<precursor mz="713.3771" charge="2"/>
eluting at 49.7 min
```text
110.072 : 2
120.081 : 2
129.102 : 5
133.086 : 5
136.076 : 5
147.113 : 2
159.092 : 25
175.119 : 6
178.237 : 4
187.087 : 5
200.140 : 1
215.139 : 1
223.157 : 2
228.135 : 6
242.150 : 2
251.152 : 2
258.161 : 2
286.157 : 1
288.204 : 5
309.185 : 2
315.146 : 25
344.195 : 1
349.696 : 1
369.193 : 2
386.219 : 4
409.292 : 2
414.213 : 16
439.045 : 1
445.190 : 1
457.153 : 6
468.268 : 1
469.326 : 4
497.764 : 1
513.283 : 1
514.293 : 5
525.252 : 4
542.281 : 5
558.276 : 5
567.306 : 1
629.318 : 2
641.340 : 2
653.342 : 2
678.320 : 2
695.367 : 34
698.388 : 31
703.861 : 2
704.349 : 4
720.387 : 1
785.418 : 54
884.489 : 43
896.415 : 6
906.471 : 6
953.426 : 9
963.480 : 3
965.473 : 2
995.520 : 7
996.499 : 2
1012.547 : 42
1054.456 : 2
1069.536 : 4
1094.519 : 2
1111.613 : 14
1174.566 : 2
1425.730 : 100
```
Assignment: GAWVQVSPSPELR (prob. 0.99)
PTMs: none; Calculated monoisotopic mass: 1424.7412 Da; Mass error: -1.1 ppm; Intensity explained: 54%; Backbone bonds with an ion: 8 of 12; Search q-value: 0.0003; Organism: Mus musculus; Observed mass: 1424.740 Da; Residues the ladder does not order: G1-W3, P8-S9, P10-E11
Explained peaks:
W immonium: 159.092
y1: 175.119
internal VQ-CO: 200.140
internal VQ: 228.135
internal WV-CO: 258.161
internal WV: 286.157
y2: 288.204
b3: 315.146
y6++: 349.696
a4: 386.219
b4: 414.213
y9-H2O++: 497.764
internal WVQV: 513.283
y4: 514.293
b5-NH3: 525.252
b6: 641.340
y6: 698.388
y7: 785.418
y8: 884.489
y9-NH3: 995.520
y9: 1012.547
y10: 1111.613

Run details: The analysed material came from Mus musculus. Conditions of this sample: material: hematopoietic stem cells. Proteins were proteolysed with trypsin. MS instrument: Orbitrap Fusion Lumos.